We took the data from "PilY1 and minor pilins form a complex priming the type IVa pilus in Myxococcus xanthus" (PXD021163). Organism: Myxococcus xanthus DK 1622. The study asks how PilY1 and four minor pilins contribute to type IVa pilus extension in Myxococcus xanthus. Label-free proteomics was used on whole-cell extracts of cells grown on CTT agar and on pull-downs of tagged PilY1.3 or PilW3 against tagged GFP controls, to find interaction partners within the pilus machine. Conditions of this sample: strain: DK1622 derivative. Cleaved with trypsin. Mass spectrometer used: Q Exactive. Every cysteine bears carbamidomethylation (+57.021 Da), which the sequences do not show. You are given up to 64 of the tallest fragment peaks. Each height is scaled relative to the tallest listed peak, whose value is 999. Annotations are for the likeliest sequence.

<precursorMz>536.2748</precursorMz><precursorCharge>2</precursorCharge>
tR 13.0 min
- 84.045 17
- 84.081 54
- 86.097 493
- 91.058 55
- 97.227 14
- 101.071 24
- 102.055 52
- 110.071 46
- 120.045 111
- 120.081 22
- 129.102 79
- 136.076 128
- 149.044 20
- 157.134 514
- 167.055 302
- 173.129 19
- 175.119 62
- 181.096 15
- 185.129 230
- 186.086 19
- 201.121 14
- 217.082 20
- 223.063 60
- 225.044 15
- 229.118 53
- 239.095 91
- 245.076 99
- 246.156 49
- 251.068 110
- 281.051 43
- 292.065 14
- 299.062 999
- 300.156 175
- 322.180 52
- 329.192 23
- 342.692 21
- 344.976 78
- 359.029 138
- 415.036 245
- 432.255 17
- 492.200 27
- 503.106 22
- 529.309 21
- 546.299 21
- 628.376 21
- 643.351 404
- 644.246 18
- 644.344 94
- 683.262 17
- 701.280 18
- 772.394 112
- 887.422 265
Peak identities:
175.119  y1
246.156  y2
432.255  y4
546.299  y5
643.351  y6
322.180  y6^2+
772.394  y7
887.422  y8
185.129  b2
300.156  b3
157.134  a2
201.121  internal LD-CO
217.082  internal DE-CO
229.118  internal LD
245.076  internal DE
84.045  E-H2O immonium
86.097  L/I immonium
102.055  E immonium
Call: ALDEPNSVAR (confidence 0.99)
Mods: none
Monoisotopic mass: 1070.5356 Da
Cleavages seen: 7 of 9
From protein: PBS lyase HEAT-like repeat protein (MXAN_3838, Q1D5Q3)
Residues: 617-626
Protein's organism: Myxococcus xanthus
Measured neutral mass: 1070.535 Da
Residues whose order the peaks leave open: A1-L2, S7-V8